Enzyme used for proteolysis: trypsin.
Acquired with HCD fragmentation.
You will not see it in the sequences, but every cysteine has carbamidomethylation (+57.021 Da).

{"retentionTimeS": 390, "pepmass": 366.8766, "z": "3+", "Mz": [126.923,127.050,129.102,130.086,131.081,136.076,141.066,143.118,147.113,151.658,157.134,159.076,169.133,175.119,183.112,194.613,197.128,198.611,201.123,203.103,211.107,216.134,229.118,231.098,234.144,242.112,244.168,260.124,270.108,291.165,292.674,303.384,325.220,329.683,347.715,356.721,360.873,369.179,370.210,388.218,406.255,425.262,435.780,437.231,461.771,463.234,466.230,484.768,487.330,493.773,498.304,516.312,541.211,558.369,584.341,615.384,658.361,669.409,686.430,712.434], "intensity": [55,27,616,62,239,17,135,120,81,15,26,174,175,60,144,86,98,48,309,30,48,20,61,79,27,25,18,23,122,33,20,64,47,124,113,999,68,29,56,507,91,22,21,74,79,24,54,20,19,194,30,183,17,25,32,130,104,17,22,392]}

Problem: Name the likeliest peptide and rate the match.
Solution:
1. GTEVPVKPGSK - 99%

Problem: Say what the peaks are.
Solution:
y7^2 356.72
y1-H2O 129.10
y4 388.22
y7 712.43
int. EV-CO 201.12
a2 131.08
y5 516.31
int. VP-CO 169.13
b2 159.08
b2-H2O 141.07
y6 615.38
b3-H2O 270.11
y7-H2O^2 347.72
int. VP 197.13
y8^2 406.26
y4^2 194.61
y1 147.11
y9-H2O^2 461.77
int. TE 231.10
precursor-H2O^3 360.87
y1-NH3 130.09
int. EV 229.12
y4-H2O 370.21
b5-H2O 466.23
int. EV-H2O 211.11
int. PVK 325.22
y3 291.17
y5-H2O 498.30
int. TE-CO 203.10
b4-H2O 369.18
y2 234.14
int. PGS 242.11
a3 260.12
y2-H2O 216.13

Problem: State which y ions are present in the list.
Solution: y1, y2, y3, y4, y5, y6, y7 and y8.

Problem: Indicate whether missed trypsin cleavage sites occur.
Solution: No.